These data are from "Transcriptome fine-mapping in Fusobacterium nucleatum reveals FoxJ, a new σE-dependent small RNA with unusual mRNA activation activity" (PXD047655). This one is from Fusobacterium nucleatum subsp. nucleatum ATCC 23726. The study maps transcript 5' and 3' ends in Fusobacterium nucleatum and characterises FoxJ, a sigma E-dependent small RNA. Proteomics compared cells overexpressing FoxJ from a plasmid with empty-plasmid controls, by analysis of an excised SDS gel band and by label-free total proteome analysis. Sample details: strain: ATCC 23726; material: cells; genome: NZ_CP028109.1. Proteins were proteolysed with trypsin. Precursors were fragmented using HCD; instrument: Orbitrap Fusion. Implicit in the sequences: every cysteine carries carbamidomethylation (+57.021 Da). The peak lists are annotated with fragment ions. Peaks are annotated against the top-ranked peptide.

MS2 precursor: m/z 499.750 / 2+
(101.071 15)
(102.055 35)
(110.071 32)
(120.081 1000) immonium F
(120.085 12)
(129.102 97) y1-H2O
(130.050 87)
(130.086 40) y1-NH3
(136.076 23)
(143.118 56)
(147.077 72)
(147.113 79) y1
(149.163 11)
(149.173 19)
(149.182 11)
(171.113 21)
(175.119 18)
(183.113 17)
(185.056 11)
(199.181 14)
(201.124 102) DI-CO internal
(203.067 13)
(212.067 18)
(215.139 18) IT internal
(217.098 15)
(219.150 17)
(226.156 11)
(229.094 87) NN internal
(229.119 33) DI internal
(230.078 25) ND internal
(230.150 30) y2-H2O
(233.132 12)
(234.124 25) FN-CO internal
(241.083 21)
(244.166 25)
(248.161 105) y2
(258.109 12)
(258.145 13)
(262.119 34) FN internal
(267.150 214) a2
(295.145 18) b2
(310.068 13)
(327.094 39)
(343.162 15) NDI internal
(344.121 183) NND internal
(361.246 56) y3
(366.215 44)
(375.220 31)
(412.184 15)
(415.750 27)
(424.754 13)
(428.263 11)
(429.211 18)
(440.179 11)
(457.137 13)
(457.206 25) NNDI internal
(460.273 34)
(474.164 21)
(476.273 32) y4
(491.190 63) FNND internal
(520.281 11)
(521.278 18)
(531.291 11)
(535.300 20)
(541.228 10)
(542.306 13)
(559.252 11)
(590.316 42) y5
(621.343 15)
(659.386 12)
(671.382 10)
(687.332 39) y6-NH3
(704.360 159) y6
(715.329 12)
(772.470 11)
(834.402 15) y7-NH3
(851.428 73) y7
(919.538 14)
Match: FFNNDITK
Reliability: firm
Mods: none; Bonds covered: 7 of 7; Protein: Glucosamine-6-phosphate deaminase (nagB, Q8REG1); Species: Fusobacterium nucleatum; Order not fixed by the main ion series: none